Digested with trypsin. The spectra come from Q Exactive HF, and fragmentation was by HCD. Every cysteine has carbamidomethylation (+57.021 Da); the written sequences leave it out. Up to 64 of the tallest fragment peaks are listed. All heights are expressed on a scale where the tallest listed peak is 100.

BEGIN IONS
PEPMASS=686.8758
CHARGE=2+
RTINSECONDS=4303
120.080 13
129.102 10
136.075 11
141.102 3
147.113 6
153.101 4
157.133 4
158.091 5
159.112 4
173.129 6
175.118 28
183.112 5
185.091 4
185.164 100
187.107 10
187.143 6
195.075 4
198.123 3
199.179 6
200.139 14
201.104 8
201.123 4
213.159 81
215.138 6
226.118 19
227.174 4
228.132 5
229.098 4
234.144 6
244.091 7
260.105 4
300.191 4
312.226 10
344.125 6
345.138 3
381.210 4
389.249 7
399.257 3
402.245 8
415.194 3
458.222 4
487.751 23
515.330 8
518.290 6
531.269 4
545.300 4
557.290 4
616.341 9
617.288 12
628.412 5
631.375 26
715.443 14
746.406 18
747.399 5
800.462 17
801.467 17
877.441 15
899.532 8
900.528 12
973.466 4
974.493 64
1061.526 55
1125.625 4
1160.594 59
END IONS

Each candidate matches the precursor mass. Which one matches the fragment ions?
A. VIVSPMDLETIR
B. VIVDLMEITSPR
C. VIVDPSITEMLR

Result: A, VIVSPMDLETIR.

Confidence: confident
Matched peaks: a2 (185.164), b2 (213.159), y8 (974.493), y10 (1160.594), y9 (1061.526), y1 (175.118), y5 (631.375), y8^2 (487.751), y6 (746.406), y7 (877.441), int. VS (187.107), b3 (312.226), int. PM-CO (201.104), y3 (389.249), int. PMD (344.125), y4 (518.290), y1-NH3 (158.091), int. VS-CO (159.112), int. IVS (300.191), int. SP (185.091), y9^2 (531.269), int. PM (229.098), b4 (399.257)
Likely interfering peptide: LTDQVMQNPQVLAALQER, 3+, precursor 685.36. Ions: b2 (215.138), b4 (458.222), y4 (545.300), b5 (557.290), y5 (616.341), y7 (800.462), y8 (899.532)